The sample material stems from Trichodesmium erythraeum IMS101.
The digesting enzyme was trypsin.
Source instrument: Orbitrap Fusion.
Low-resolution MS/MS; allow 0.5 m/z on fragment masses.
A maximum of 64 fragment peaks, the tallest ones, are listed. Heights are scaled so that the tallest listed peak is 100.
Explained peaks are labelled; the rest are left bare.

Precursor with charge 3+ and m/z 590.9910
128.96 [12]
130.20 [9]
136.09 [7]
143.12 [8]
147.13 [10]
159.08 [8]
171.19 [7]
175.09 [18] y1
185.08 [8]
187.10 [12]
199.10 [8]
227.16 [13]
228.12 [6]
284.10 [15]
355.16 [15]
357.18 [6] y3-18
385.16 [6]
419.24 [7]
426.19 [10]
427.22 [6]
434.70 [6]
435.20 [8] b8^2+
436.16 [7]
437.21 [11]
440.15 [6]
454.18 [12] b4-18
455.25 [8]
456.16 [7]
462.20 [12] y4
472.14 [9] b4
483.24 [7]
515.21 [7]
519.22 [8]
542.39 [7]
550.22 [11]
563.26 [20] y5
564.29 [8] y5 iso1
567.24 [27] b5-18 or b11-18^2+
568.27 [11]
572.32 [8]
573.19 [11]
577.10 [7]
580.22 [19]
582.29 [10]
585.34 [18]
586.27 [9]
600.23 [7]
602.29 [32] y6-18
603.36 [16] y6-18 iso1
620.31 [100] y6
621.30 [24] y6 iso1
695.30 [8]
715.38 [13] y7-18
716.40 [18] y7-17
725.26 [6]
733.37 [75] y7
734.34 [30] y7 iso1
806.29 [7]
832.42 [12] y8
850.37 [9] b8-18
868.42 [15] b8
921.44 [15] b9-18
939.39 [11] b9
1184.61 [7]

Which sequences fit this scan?
- QLETLPEGAVIGTSSLR: 0.99

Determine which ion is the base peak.
mz=620.31; ion=y6; description=the last 6 residues (GTSSLR), charge 1+

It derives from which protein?
Porphobilinogen deaminase (hemC, Q10VY0), residues 122 to 138.